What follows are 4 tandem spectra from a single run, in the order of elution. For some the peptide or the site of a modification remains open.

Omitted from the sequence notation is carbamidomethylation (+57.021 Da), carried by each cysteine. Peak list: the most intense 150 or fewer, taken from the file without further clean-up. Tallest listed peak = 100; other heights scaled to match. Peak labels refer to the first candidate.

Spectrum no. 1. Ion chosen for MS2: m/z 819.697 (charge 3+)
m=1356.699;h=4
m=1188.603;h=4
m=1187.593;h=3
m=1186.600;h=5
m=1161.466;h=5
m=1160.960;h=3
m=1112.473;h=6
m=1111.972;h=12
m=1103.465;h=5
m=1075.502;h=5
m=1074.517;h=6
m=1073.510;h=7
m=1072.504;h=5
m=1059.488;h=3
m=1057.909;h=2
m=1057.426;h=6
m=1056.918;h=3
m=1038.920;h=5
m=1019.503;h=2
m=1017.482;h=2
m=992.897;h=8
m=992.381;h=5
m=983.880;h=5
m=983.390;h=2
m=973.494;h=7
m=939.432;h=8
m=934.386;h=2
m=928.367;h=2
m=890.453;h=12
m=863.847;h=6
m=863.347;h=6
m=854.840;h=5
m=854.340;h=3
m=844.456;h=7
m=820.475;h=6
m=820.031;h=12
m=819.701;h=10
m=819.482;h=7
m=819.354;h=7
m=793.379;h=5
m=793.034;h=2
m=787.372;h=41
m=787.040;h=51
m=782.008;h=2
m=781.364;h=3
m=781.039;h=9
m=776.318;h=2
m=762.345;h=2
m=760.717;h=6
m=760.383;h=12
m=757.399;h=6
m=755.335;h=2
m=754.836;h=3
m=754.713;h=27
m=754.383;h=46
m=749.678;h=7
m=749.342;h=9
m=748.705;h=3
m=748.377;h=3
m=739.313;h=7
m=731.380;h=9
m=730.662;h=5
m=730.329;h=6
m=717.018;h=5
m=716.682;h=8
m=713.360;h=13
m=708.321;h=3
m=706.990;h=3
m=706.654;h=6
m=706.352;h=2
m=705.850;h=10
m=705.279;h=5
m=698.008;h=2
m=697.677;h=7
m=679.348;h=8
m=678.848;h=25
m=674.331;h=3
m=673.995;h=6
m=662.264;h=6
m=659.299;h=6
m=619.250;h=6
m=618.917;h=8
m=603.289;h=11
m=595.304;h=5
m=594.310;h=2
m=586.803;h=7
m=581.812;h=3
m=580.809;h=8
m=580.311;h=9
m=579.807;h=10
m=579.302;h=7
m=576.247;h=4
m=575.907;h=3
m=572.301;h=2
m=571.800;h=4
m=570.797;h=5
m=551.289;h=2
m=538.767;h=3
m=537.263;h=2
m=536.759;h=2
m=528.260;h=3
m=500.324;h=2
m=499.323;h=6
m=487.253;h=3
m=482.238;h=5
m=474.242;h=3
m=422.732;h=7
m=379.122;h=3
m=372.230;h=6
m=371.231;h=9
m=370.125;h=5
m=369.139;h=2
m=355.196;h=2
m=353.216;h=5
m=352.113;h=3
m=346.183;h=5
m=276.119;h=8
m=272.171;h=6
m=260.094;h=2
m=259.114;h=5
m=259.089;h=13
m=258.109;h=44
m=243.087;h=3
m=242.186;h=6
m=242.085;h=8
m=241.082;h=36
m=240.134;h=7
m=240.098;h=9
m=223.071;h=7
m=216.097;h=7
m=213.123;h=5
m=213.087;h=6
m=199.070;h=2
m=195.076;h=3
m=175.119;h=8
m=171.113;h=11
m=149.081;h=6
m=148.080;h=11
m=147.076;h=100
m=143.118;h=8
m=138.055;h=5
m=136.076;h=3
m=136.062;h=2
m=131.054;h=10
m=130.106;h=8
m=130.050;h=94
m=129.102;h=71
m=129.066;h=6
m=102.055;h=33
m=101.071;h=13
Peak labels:
175.119: y1 +R
346.183: y3 +GN
474.242: y4 +Q
603.289: y5 +E
731.380: y6 +K
844.456: y7 +L
422.732: y7++
973.494: y8 +E
487.253: y8++
551.289: y9++ +Q
586.803: y10++ +A
1356.699: y12 +PS
678.848: y12++
762.345: y13++ +S[Phospho]
939.432: y16++ +PEK
739.313: y20+++
782.008: y22+++ +GA
171.113: b2 +LG
934.386: b10
713.360: y6-H2O
890.453: y16-H3PO4++
1059.488: y20-H3PO4++
482.238: b7-H3PO4
708.321: b9-H3PO4
854.840: b17-H2O++
143.118: a2
787.040: precursor-H3PO4+++
819.701: precursor+++
353.216: int(ELK-H2O)
355.196: int(PEK)
371.231: int(ELK)
619.250: int(PEKS[Phospho]P)
101.071: imm(Q)
102.055: imm(E)
679.348: y12++ 13C
787.372: precursor-H3PO4+++ 13C
820.031: precursor+++ 13C
Peptide candidates:
- LGAGGGS[Phospho]PEKS[Phospho]PSAQELKEQGNR (99%)

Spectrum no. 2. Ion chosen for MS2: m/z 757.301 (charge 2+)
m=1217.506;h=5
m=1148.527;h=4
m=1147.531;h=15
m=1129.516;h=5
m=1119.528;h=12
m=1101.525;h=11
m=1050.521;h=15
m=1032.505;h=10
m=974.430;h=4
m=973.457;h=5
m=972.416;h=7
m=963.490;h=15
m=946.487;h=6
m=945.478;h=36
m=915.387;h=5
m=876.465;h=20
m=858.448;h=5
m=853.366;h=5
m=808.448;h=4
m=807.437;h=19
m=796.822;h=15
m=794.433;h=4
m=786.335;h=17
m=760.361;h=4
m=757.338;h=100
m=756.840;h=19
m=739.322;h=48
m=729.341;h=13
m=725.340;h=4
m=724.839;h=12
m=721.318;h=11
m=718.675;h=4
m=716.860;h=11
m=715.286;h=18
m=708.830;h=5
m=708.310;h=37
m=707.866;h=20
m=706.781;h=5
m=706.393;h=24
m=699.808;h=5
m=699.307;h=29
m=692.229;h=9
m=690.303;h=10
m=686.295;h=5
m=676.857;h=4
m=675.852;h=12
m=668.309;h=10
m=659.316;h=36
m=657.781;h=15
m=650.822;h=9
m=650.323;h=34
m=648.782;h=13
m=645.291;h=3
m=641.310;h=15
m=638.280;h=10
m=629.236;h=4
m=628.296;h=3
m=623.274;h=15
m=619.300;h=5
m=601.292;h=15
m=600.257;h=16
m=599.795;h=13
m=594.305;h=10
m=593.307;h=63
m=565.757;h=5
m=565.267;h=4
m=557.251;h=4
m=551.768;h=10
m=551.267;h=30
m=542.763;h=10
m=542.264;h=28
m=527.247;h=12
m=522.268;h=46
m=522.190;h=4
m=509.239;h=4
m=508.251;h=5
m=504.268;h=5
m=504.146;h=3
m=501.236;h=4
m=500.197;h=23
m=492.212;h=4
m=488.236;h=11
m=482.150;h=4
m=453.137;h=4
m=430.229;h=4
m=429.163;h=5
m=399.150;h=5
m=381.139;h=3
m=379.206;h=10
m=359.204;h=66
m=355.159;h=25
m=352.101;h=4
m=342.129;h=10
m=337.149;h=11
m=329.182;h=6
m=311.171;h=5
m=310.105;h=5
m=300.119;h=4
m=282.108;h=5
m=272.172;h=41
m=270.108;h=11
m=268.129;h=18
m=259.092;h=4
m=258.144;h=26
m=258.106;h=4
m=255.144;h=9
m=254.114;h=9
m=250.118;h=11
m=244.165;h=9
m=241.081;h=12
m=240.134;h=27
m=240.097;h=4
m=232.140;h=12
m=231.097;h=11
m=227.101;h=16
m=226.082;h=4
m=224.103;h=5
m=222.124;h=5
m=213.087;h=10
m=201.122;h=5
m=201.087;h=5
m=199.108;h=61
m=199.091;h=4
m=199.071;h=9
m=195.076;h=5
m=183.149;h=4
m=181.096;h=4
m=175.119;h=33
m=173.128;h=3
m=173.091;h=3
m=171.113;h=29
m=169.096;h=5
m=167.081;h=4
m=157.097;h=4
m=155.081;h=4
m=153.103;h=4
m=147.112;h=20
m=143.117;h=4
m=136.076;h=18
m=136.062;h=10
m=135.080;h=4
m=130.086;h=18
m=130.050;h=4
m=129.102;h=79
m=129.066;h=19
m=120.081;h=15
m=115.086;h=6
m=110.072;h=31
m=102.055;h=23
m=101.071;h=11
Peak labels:
175.119: y1 +R
272.172: y2 +P
359.204: y3 +S
522.268: y4 +Y
593.307: y5 +A
706.393: y6 +L
807.437: y7 +T
974.430: y8 +S[Phospho]
706.781: y12++
199.108: b2 +TP
453.137: b4 +S[Phospho]S
255.144: y2-NH3
876.465: y8-H3PO4
963.490: y9-H3PO4
1050.521: y10-H3PO4
1217.506: y11-H3PO4
181.096: b2-H2O
268.129: b3-H3PO4
355.159: b4-H3PO4
171.113: a2
708.310: precursor-H3PO4++
136.076: imm(Y)
808.448: y7 13C
Peptide candidates:
- TPS[Phospho]SSS[Phospho]TLAYSPR (80%)
- TPS[Phospho]SS[Phospho]STLAYSPR (15%)
Positional isomers that this scan does not fully resolve.

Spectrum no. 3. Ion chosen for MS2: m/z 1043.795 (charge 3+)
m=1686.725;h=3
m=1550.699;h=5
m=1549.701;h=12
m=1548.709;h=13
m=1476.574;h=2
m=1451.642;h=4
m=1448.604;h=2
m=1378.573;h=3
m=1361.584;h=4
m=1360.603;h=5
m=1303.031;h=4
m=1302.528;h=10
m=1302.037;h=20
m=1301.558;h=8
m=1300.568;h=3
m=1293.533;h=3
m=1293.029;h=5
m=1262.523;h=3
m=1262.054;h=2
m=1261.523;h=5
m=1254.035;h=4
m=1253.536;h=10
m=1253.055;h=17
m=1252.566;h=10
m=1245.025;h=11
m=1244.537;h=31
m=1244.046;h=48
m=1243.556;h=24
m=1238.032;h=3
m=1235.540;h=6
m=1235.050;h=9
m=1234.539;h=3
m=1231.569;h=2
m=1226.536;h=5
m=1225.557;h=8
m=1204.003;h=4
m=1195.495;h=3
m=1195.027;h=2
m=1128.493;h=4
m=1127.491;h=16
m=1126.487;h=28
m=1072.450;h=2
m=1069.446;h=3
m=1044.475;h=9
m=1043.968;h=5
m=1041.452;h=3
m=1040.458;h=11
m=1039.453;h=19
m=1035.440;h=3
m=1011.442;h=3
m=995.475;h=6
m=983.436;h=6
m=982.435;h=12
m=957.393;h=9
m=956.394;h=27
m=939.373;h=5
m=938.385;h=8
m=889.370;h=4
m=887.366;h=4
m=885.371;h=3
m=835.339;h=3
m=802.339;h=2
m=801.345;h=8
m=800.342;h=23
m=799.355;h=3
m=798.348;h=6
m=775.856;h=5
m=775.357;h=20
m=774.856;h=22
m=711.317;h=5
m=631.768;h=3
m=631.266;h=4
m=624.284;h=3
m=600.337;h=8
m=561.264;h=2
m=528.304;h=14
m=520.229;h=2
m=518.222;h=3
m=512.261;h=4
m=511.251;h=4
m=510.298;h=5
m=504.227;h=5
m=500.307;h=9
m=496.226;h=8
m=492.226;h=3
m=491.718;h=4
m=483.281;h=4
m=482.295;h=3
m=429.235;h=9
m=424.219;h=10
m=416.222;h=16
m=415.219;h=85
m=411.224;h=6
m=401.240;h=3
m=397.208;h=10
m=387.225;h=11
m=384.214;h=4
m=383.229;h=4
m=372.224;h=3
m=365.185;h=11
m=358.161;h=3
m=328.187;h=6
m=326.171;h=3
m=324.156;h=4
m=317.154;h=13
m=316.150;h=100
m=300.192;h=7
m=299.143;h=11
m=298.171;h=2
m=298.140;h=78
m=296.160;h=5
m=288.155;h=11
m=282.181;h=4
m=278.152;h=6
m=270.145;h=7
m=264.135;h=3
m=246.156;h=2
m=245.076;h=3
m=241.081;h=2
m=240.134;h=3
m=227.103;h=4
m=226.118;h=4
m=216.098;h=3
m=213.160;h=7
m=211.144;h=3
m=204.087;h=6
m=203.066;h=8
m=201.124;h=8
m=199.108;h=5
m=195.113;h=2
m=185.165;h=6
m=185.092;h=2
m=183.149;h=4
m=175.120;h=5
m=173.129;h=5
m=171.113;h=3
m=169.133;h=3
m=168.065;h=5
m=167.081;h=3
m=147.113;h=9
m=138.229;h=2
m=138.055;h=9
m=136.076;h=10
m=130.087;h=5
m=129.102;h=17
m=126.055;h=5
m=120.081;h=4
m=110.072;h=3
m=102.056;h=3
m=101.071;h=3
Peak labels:
147.113: y1 +K
278.152: y2 +M
365.185: y3 +S
496.226: y4 +M
624.284: y5 +Q
711.317: y6 +S
798.348: y7 +S
982.435: y9 +PS
491.718: y9++
1039.453: y10 +G
520.229: y10++
1126.487: y11 +S
1225.557: y12 +V
1451.642: y14 +PE
1548.709: y15 +P
774.856: y15++
203.066: b2 +DS
316.150: b3 +L
415.219: b4 +V
528.304: b5 +L
129.102: y1-H2O
130.087: y1-NH3
1293.029: y25-NH3++
298.140: b3-H2O
397.208: b4-H2O
288.155: a3
387.225: a4
500.307: a5
167.081: int(PS-H2O)
171.113: int(PT-CO)
173.129: int(SL-CO)
183.149: int(LP-CO)
185.092: int(PS)
185.165: int(LV-CO)
195.113: int(PP)
199.108: int(PT)
201.124: int(SL)
211.144: int(LP)
213.160: int(LV)
216.098: int(QS)
227.103: int(PE)
282.181: int(SLV-H2O)
296.160: int(PPT)
300.192: int(SLV)
324.156: int(PPE)
326.171: int(PEV)
424.219: int(PPTQ)
511.251: int(PPTQS)
101.071: imm(Q)
102.056: imm(E)
299.143: b3-H2O 13C
317.154: b3 13C
416.222: b4 13C
775.357: y15++ 13C
775.856: y15++ 13C2
799.355: y7 13C
983.436: y9 13C
1040.458: y10 13C
1127.491: y11 13C
1128.493: y11 13C2
1293.533: y25-NH3++ 13C
1549.701: y15 13C
1550.699: y15 13C2
Peptide candidates:
- DSLVLPPTQSSSDSS[Phospho]PPEVSGPSSSQMSMK (25%)
- DSLVLPPTQS[Phospho]SSDSSPPEVSGPSSSQMSMK (25%)
- DSLVLPPT[Phospho]QSSSDSSPPEVSGPSSSQMSMK (15%)
- DSLVLPPTQSS[Phospho]SDSSPPEVSGPSSSQMSMK (15%)
Positional isomers that this scan does not fully resolve.

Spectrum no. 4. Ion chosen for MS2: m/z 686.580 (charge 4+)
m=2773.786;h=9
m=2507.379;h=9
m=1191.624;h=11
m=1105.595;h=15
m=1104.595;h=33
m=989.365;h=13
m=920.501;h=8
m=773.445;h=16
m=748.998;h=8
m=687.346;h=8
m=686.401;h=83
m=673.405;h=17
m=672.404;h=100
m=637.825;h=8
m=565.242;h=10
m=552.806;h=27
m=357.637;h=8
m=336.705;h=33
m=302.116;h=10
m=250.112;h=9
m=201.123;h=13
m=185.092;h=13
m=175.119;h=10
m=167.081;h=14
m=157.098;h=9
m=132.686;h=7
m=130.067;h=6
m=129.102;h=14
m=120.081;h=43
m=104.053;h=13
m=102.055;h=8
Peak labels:
175.119: y1 +R
672.404: y6
336.705: y6++
773.445: y7 +T
920.501: y8 +F
1104.595: y10 +PS
552.806: y10++
1191.624: y11 +S
989.365: b11-H2O
157.098: int(SP-CO)
167.081: int(SP-H2O)
185.092: int(SP)
201.123: int(SI)
104.053: imm(M)
120.081: imm(F)
673.405: y6 13C
1105.595: y10 13C
Peptide candidates:
- GNSSS[Phospho]PAPAASITSMLSPSFTPTSVIR (35%)
- GNS[Phospho]SSPAPAASITSMLSPSFTPTSVIR (10%)
- GNSS[Phospho]SPAPAASITSMLSPSFTPTSVIR (10%)
Positional isomers that this scan does not fully resolve.

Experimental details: The sample was taken from Homo sapiens. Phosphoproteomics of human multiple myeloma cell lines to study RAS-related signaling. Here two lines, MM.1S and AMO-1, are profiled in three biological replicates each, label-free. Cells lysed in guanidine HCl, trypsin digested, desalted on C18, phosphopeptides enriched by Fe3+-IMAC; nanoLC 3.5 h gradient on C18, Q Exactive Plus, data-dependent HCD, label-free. The sample was digested using trypsin. Acquisition: HCD on Q Exactive Plus.